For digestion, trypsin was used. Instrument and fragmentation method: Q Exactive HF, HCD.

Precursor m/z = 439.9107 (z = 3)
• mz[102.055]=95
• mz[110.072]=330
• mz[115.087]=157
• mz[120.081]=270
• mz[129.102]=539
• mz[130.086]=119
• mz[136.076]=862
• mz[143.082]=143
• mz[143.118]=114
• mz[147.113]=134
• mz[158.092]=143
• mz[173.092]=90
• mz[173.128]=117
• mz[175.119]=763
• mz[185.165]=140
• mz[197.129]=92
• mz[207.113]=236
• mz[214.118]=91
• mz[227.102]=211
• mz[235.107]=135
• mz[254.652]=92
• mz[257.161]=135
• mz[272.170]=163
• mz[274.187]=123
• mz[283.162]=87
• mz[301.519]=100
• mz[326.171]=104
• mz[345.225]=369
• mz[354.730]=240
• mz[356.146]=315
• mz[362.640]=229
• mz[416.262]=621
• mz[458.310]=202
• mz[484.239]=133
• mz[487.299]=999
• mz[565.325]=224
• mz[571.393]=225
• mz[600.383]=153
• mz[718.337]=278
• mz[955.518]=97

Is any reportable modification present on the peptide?
No.

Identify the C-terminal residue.
Residue: arginine (R).

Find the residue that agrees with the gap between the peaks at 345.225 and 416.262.
Observed difference: 71.037. Matching residue: alanine (A). Residue mass: 71.037.

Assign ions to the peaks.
[(102.055, "imm(E)"), (115.087, "internal AA-28"), (136.076, "imm(Y)"), (143.082, "internal AA"), (158.092, "y1-17"), (175.119, "y1"), (207.113, "a2"), (214.118, "internal AAA"), (227.102, "internal PE"), (235.107, "b2"), (257.161, "y2-17"), (274.187, "y2"), (345.225, "y3"), (356.146, "internal PEE"), (416.262, "y4"), (484.239, "internal KPEE"), (487.299, "y5"), (600.383, "y6"), (718.337, "b6"), (955.518, "y9")]

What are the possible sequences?
- YAKPEEIAAAVR 0.99

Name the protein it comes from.
3-oxoacyl-[acyl-carrier-protein] reductase (fabG, A0ABY6I601), residues 203 to 214.